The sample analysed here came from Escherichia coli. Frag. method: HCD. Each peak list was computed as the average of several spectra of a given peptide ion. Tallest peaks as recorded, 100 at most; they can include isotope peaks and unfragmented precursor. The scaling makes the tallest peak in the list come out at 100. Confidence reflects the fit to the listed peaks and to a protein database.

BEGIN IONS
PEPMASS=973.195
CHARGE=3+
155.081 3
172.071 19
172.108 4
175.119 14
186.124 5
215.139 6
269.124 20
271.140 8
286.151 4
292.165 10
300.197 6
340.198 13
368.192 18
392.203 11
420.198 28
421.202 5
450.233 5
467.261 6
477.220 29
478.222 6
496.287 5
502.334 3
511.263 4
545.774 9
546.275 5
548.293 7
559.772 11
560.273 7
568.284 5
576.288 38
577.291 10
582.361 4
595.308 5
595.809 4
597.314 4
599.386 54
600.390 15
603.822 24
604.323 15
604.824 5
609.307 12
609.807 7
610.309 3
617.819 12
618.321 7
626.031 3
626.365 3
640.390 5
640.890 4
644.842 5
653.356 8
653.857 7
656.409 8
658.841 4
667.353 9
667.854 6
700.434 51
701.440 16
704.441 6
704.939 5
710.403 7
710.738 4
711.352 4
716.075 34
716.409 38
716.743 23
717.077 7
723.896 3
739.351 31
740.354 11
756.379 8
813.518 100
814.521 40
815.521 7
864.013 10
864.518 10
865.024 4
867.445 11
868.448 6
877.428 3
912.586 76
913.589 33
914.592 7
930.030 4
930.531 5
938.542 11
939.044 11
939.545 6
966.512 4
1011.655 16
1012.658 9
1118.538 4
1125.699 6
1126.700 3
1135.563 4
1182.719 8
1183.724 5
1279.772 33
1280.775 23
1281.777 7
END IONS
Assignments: 155.081 is int. PG, 172.071 is int. GN, 175.119 is y1, 215.139 is b2, 269.124 is int. PGN, 271.140 is int. GNV, 292.165 is int. YK, 300.197 is y5 2+, 368.192 is int. PGNV, 467.261 is int. PGNVV, 502.334 is y4, 582.361 is y5-NH3, 599.386 is y5, 600.390 is y5 M+1, 640.390 is y12 2+, 640.890 is y12 2+ M+1, 700.434 is y6, 701.440 is y6 M+1, 704.441 is y13 2+, 704.939 is y13 2+ M+1, 813.518 is y7, 814.521 is y7 M+1, 815.521 is y7 M+2, 864.013 is y16 2+, 864.518 is y16 2+ M+1, 865.024 is y16 2+ M+2, 912.586 is y8, 913.589 is y8 M+1, 914.592 is y8 M+2, 1011.655 is y9, 1012.658 is y9 M+1, 1125.699 is y10, 1126.700 is y10 M+1, 1182.719 is y11, 1183.724 is y11 M+1, 1279.772 is y12, 1280.775 is y12 M+1, 1281.777 is y12 M+2
Possible sequences:
  LTIAASFGNVH[Phospho]GVYKPGNVVLTPTILR: 0.99
Molecular formula: C131H214N35O38P; Monoisotopic mass: 2916.5627 Da